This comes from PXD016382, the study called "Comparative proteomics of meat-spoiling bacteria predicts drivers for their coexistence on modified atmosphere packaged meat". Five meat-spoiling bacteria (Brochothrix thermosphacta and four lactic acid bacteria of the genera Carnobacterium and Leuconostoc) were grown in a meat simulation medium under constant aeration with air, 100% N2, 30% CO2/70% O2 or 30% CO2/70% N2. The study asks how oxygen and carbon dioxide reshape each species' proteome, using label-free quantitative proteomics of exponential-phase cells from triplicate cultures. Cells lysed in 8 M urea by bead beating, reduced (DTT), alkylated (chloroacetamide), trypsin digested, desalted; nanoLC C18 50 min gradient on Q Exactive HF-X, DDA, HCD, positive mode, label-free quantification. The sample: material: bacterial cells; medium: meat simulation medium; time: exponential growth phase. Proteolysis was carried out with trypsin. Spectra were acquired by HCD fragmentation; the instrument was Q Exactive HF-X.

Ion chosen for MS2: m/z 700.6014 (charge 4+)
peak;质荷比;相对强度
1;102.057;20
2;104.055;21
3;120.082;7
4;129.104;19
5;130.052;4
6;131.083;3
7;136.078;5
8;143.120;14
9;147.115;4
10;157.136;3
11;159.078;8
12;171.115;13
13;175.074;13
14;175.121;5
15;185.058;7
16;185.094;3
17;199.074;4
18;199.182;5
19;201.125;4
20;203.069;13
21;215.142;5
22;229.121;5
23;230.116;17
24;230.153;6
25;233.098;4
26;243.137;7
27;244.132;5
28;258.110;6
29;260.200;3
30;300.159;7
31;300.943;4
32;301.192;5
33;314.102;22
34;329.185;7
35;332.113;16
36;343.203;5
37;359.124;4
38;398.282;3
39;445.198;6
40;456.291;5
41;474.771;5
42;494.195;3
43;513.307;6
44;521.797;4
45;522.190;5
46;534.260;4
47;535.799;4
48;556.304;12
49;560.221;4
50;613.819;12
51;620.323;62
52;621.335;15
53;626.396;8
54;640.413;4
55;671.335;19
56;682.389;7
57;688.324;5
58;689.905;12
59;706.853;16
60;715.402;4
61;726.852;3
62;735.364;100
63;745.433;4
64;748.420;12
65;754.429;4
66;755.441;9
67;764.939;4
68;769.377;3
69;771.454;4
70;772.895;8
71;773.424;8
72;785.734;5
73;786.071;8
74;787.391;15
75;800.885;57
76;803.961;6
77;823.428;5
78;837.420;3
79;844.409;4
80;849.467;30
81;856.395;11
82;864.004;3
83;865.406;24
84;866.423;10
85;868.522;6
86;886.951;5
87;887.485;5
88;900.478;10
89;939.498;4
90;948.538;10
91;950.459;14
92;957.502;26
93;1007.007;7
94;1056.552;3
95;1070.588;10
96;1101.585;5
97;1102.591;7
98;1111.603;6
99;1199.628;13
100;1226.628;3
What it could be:
  DSEIDKVLGLEMGADDYVTKPFSNR: very strong, 99%
Modifications: none
Precursor error: +11.9 ppm
Matched intensity: 73%
Bond coverage: 20 of 24
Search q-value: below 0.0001
Protein match: Transcriptional regulatory protein WalR (KII88_08455, A0AB35G179)
Location: 82-106
Protein's organism: Leuconostoc gelidum
Residues whose order the peaks leave open: D1-S2, P21-N24
Ions assigned:
Imm-E: 102.057
Imm-M: 104.055
Imm-F: 120.082
Imm-Y: 136.078
internal LG-CO: 143.120
internal LG: 171.115
a2: 175.074
y1: 175.121
b2-H2O: 185.058
internal VT: 201.125
b2: 203.069
internal EI-CO: 215.142
internal ID: 229.121
internal TK: 230.153
internal EI: 243.137
internal DK: 244.132
internal GLE: 300.159
b3-H2O: 314.102
b3: 332.113
internal DKV: 343.203
internal GADD: 359.124
internal KVLG: 398.282
b4: 445.198
y8²⁺: 474.771
y14³⁺: 534.260
b10²⁺: 535.799
y9²⁺: 556.304
b5: 560.221
y10²⁺: 613.819
y5: 620.323
y11²⁺: 671.335
b6: 688.324
y12²⁺: 706.853
y13-NH3²⁺: 726.852
y13²⁺: 735.364
y6: 748.420
b7-H2O: 769.377
y21³⁺: 785.734
y21³⁺ isotope: 786.071
b7: 787.391
y14²⁺: 800.885
y22³⁺: 823.428
y7: 849.467
y15-H2O²⁺: 856.395
y15²⁺: 865.406
b8: 900.478
b9-H2O: 939.498
y8: 948.538
y17²⁺: 950.459
b9: 957.502
y18²⁺: 1007.007
b10: 1070.588
y9: 1111.603
b11: 1199.628
y10: 1226.628